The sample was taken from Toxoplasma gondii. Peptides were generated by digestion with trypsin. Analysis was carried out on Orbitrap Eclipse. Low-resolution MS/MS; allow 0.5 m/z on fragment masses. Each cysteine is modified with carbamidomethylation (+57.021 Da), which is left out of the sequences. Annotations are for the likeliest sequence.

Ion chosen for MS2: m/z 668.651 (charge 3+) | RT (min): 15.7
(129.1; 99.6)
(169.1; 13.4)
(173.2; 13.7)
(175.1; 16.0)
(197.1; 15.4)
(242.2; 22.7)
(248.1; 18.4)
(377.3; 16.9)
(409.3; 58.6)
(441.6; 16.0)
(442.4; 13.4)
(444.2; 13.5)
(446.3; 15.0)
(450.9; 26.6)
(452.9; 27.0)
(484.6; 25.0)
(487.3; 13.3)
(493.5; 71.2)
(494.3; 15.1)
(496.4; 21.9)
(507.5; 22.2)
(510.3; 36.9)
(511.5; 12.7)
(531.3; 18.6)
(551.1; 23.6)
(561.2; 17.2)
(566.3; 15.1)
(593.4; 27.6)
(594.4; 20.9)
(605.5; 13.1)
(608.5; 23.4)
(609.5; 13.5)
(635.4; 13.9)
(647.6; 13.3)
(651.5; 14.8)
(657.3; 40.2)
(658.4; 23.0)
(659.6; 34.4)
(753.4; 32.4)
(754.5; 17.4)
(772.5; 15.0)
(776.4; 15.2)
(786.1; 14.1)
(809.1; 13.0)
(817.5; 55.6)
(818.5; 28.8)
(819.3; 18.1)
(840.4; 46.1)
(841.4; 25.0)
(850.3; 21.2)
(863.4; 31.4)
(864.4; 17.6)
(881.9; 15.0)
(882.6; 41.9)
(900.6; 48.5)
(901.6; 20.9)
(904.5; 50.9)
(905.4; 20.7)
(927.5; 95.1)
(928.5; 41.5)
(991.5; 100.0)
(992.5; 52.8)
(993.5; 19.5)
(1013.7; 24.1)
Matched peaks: 175.1 = y(1), 409.3 = y(3), 510.3 = y(4), 657.3 = y(5), 904.5 = y(7), 452.9 = y(7)^2, 991.5 = y(8), 496.4 = y(8)^2, 881.9 = y(15)^2, 242.2 = b(2), 900.6 = b(8), 450.9 = b(8)^2, 1013.7 = b(9), 507.5 = b(9)^2, 551.1 = b(10)^2, 511.5 = y(4) isotope, 901.6 = b(8) isotope, 905.4 = y(7) isotope, 992.5 = y(8) isotope
Likeliest peptide: LKKPVSCSISSCM[Oxidation]TM[Oxidation]SR (prob. 0.99)
Calculated monoisotopic mass: 2002.9308 Da
Backbone bonds with an ion: 8 of 16
Protein: Transmembrane protein (TGME49_314260, A0A125YJB2)
Protein positions: 86-102
Organism: Toxoplasma gondii
Order not fixed by the main ion series: L1-K2, K3-S8, S11-C12, M15-S16